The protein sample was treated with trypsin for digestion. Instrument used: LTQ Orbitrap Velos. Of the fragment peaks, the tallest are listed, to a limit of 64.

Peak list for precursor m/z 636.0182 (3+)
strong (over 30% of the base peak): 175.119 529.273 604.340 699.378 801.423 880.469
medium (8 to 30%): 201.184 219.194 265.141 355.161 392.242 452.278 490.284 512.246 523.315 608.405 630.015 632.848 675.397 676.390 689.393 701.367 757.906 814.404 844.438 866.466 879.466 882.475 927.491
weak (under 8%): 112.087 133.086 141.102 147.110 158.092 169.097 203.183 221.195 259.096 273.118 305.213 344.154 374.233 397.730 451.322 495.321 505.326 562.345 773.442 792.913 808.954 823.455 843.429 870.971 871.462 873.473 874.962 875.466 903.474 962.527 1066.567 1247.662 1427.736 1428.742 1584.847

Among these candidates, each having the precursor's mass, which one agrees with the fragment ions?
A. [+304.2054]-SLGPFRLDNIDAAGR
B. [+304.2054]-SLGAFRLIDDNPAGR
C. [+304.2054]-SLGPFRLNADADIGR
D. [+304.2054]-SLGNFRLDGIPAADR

[+304.2054]-SLGNFRLDGIPAADR, listed as D. The b and y ions that match come to 8 for A, 7 for B, 8 for C and 20 for D.

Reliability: near certain, 99%
Assignments:
m/z 112.09: R-NH3 immonium
m/z 141.10: int PA-CO
m/z 158.09: y1-NH3
m/z 169.10: int PA
m/z 175.12: y1
m/z 265.14: y5(2+)
m/z 273.12: y2-NH3
m/z 305.21: intact tag
m/z 344.15: y3-NH3
m/z 355.16: int PAAD
m/z 392.24: b1
m/z 490.28: b6(2+)
m/z 505.33: b2
m/z 512.25: y5-NH3
m/z 529.27: y5
m/z 562.35: b3
m/z 604.34: b8(2+)
m/z 630.02: p-H2O(3+)
m/z 632.85: b9(2+)
m/z 676.39: b4
m/z 689.39: b10(2+)
m/z 699.38: y7
m/z 701.37: y13(2+)
m/z 757.91: y14(2+)
m/z 773.44: b12(2+)
m/z 808.95: b13(2+)
m/z 814.40: y8
m/z 823.46: b5
m/z 866.47: b14(2+)
m/z 927.49: y9
m/z 962.53: b6-NH3
m/z 1066.57: y10-NH3
m/z 1247.66: b9-NH3